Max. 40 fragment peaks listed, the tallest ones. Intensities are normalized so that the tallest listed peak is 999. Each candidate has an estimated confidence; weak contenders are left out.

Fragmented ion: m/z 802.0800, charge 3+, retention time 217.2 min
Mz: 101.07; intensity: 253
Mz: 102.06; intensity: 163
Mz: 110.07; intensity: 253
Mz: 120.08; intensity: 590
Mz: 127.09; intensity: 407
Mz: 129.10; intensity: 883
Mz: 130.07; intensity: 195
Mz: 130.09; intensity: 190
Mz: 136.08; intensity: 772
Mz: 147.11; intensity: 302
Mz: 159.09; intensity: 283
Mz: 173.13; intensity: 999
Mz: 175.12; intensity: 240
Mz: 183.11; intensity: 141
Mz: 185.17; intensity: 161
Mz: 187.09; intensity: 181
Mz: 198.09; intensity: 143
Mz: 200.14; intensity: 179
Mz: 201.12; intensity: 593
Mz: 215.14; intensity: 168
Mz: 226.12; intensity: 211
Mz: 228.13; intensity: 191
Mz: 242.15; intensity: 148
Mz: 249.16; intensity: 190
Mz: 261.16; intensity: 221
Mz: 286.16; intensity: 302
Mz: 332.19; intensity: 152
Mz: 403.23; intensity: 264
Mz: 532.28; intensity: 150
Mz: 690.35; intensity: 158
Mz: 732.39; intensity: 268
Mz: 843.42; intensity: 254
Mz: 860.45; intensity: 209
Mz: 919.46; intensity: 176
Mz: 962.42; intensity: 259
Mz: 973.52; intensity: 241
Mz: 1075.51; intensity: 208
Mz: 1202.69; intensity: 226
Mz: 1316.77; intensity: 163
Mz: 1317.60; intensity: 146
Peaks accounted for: Imm-Q = 101.07 | Imm-E = 102.06 | y1-18 = 129.10 | y1-17 = 130.09 | y1 = 147.11 | a2 = 173.13 | b2-18 = 183.11 | int. NL-28 = 200.14 | b2 = 201.12 | int. NL = 228.13 | int. LQ = 242.15 | y2 = 261.16 | y3 = 332.19 | y4 = 403.23 | y5 = 532.28 | y7 = 732.39 | y8-17 = 843.42 | y8 = 860.45 | b8 = 962.42 | y9 = 973.52 | b9 = 1075.51 | b11 = 1317.60
Matches: {"SIEMSREELQNLIQSLEAANK selected as M+1": "90%"}
Mods: none | Molecular formula: C100H171N29O37S | Calculated mass: 2402.2111 Da | Bonds covered: 12 of 20 | Source protein: COMM domain-containing protein 8 (COMMD8, Q9NX08)

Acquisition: The specimen is from Homo sapiens. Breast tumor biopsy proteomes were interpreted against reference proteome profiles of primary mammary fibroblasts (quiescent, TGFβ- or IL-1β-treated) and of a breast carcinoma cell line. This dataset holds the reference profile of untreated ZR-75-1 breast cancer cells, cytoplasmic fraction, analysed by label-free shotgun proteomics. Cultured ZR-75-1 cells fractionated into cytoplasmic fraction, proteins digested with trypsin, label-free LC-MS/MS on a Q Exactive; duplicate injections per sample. Fragmentation was done with HCD.